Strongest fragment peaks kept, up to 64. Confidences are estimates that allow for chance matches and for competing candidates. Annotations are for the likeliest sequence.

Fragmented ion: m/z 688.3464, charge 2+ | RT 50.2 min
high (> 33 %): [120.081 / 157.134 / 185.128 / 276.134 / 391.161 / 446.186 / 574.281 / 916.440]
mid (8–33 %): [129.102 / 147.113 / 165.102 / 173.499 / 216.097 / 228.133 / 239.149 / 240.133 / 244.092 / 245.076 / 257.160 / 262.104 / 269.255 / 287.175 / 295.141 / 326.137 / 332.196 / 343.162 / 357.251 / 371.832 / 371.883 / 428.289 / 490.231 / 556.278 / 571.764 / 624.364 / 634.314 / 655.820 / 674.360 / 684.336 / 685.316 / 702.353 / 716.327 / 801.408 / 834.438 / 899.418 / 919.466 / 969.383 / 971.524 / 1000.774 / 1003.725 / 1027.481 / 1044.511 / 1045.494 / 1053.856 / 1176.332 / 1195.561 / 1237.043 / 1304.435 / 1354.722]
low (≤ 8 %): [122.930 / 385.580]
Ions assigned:
| m/z | ion |
|---|---|
| 262.104 | y2 +QD |
| 446.186 | y4 +PS |
| 574.281 | y5 +K |
| 702.353 | y6 +Q |
| 801.408 | y7 +V |
| 916.440 | y8 +D |
| 1044.511 | y9 +Q |
| 185.128 | b2 +AL |
| 332.196 | b3 +F |
| 674.360 | b6 +QDV |
| 244.092 | y2-H2O |
| 245.076 | y2-NH3 |
| 556.278 | y5-H2O |
| 684.336 | y6-H2O |
| 685.316 | y6-NH3 |
| 343.162 | y6-NH3^2+ |
| 899.418 | y8-NH3 |
| 1027.481 | y9-NH3 |
| 157.134 | a2 |
| 216.097 | internal SQ |
| 228.133 | internal VQ |
| 257.160 | internal QK |
| 276.134 | internal FQ |
| 391.161 | internal FQD |
| 490.231 | internal FQDV |
| 120.081 | F immonium |
Best match: ALFQDVQKPSQD
Match probability: 99%
Close rivals: none close
PTMs: none | Molecular formula: C60H94N16O21 | Monoisotopic mass: 1374.6779 Da | Precursor error: +0.2 ppm | Intensity explained: 63% | Backbone bonds with an ion: 8 of 11 | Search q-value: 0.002 | Neutral mass: 1374.678 Da | Residues the ladder does not order: A1-L2, P9-S10, Q11-D12

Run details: Organism: Mus musculus. Sample conditions: strain: CD-1 IGS. Proteolysis was carried out with trypsin. Instrument | Orbitrap Fusion.